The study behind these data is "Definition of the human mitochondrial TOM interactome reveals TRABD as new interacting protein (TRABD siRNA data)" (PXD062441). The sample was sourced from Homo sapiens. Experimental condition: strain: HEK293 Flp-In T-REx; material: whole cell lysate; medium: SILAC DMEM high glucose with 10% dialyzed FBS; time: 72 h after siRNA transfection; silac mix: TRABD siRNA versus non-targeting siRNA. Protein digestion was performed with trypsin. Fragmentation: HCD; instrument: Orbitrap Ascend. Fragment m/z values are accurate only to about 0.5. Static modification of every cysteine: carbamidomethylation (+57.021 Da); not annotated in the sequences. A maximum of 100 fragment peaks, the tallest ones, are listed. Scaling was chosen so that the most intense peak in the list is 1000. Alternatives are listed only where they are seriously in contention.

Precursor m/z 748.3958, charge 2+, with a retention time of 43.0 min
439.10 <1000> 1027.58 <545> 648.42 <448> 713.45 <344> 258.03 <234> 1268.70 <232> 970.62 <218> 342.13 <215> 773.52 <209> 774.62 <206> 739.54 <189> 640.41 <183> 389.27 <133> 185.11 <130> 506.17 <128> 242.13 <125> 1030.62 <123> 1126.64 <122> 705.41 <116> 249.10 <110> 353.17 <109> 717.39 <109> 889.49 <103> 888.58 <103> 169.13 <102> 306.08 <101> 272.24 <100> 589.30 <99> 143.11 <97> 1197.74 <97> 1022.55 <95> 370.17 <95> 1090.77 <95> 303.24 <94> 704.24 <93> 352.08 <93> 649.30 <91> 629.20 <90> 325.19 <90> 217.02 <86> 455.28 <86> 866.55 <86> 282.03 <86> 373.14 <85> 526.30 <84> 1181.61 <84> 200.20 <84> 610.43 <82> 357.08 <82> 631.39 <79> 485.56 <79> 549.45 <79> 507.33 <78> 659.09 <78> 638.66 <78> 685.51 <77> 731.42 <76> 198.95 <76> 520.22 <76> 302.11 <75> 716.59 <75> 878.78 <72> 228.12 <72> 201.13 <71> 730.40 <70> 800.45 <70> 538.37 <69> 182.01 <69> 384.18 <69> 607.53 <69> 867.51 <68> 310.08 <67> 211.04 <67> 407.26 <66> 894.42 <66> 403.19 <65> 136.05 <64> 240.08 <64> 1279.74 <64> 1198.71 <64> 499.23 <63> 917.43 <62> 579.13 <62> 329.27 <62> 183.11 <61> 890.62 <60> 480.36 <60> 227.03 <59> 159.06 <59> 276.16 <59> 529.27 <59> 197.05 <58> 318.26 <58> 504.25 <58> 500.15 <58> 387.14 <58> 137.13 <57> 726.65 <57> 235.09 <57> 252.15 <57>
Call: QVAAVGQEPQVFGR(+10.01) (prob. 99%)
Precursor mass error: -3.2 ppm | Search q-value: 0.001 | Taxon: Homo sapiens | Observed mass: 1494.777 Da
Fragment ions:
y1: 185.11
a2: 200.20
b2: 228.12
y2: 242.13
b4-NH3: 353.17
b4: 370.17
y3: 389.27
b6: 526.30
y6: 713.45
parent-H2O++: 739.54
y8: 970.62
y9: 1027.58
y10: 1126.64
y11: 1197.74
y11 iso1: 1198.71
y12: 1268.70